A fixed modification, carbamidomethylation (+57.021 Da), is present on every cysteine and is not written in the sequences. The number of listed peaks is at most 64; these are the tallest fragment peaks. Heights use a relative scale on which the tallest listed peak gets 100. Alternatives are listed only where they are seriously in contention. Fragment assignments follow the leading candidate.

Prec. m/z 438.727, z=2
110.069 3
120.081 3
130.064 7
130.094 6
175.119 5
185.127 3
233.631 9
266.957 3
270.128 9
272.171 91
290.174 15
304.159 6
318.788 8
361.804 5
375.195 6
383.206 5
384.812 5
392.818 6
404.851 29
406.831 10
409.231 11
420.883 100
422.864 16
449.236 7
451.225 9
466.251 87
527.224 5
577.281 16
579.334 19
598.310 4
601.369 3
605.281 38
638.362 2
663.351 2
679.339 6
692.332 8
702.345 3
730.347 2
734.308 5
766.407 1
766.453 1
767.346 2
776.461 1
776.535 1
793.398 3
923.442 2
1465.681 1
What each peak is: 175.12 is y1, 272.17 is y2, 409.23 is y3, 466.25 is y4, 233.63 is y4++, 579.33 is y5, 290.17 is y5++, 383.21 is y6++, 605.28 is b5, 110.07 is imm H
Leading candidate: (pyro)-QWIGHPR
Confidence in the match: 99%
Mods: cyclisation to pyroglutamate on the N-terminus; Calculated mass: 875.4402 Da; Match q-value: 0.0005; Protein: UDP-glucuronate decarboxylase (CEY00_Acc03670, A0A2R6RTC5); Observed mass: 875.439 Da

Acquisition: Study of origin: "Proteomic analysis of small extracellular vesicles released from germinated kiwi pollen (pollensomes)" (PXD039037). Source species: Actinidia chinensis. The protease here was trypsin. The mass spectrometer used for acquisition was TripleTOF 6600.